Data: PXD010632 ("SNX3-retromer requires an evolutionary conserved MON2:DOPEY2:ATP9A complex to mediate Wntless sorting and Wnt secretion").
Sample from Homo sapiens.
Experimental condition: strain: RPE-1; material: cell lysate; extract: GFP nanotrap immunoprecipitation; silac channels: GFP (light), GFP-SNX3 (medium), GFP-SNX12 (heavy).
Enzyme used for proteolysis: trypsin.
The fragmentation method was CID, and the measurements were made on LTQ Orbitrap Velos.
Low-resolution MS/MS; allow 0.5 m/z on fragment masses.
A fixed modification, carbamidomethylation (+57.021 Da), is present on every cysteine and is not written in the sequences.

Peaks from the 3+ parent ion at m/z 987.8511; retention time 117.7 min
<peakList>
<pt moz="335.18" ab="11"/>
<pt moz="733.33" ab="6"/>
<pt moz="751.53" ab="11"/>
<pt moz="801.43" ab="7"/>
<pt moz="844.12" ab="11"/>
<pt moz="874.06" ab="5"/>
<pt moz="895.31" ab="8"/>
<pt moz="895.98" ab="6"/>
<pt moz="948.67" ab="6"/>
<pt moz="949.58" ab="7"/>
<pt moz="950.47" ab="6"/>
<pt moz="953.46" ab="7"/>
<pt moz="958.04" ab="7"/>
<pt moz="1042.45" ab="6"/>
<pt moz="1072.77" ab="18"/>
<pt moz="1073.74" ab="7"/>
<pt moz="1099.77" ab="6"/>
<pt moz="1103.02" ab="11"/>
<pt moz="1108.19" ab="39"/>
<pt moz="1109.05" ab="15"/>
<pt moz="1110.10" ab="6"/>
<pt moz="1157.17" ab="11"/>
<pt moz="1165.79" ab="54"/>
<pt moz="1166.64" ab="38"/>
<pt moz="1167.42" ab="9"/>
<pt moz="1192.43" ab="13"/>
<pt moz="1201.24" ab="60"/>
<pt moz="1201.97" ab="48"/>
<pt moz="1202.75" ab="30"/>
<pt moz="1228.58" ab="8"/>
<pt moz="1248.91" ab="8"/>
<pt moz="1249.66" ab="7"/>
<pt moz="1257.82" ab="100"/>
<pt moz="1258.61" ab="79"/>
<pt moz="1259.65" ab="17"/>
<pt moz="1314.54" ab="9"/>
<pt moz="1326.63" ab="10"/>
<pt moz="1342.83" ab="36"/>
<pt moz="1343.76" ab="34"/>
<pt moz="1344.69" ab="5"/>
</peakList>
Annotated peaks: 751.53 y7, 1228.58 y11, 844.12 y15 2+, 1072.77 y19 2+, 1108.19 y20 2+ +A, 1165.79 y21 2+ +D, 1201.24 y22 2+ +A, 1257.82 y23 2+ +L, 1314.54 y24 2+ +I, 1342.83 y25 2+ +G, 335.18 b3 +NYG, 1326.63 b24 2+, 948.67 y17-H2O 2+, 1192.43 y22-H2O 2+, 1248.91 y23-H2O 2+
Sequence: NYGILADATEQVGQHK[Label:13C(6)15N(2)]DAYQVILDGVK[Label:13C(6)15N(2)]
Estimated confidence: 90%
Other candidates: none
Chemical formula: C118[13C]12H205N31[15N]4O43
Calculated monoisotopic mass: 2960.5214 Da
Error: +3.4 ppm
Bond coverage: 11 of 26
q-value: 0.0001
Protein: Apoptosis inhibitor 5 (API5, Q9BZZ5)
Position in protein: 10-36
Measured neutral mass: 2960.531 Da